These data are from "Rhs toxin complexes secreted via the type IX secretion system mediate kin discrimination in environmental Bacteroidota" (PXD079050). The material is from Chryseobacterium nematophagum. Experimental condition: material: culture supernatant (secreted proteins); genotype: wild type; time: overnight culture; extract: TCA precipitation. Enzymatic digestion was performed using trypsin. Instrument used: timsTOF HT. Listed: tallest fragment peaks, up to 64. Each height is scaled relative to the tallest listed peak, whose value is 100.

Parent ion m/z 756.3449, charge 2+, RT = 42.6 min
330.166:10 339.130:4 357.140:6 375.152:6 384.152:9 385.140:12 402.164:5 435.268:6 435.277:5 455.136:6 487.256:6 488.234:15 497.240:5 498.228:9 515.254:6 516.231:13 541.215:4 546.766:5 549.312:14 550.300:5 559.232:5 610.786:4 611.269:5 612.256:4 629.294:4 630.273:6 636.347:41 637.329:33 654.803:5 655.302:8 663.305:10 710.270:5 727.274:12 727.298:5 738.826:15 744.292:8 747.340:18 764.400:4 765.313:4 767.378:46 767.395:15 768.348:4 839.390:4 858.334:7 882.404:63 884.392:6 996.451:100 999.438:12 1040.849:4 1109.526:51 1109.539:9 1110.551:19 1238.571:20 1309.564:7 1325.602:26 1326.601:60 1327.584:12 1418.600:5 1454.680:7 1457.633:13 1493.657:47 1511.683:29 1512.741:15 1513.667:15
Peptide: GQ[Deamidated]SELNDMSNFIR
P(correct): 55%
Next best: GQSELNDMSNFIR at M+1 [40%]
The 1 Da shift has two readings: isotope or deamidation.
Neutral mass: 1510.675 Da
Labelled peaks (top candidate): 435.268 is y3; 549.312 is y4; 636.347 is y5; 767.395 is y6; 882.404 is y7; 996.451 is y8; 1109.539 is y9; 1238.571 is y10; 1325.602 is y11; 663.305 is y11^2; 1454.680 is y12; 516.231 is b5; 630.273 is b6; 546.766 is y9-NH3^2; 610.786 is y10-H2O^2; 654.803 is y11-NH3^2; 385.140 is b4-H2O; 498.228 is b5-H2O; 612.256 is b6-H2O; 727.298 is b7-H2O; 858.334 is b8-H2O; 488.234 is a5; 747.340 is prec-H2O^2; 1511.683 is prec; 330.166 is int. SEL; 655.302 is y11-NH3^2 isotope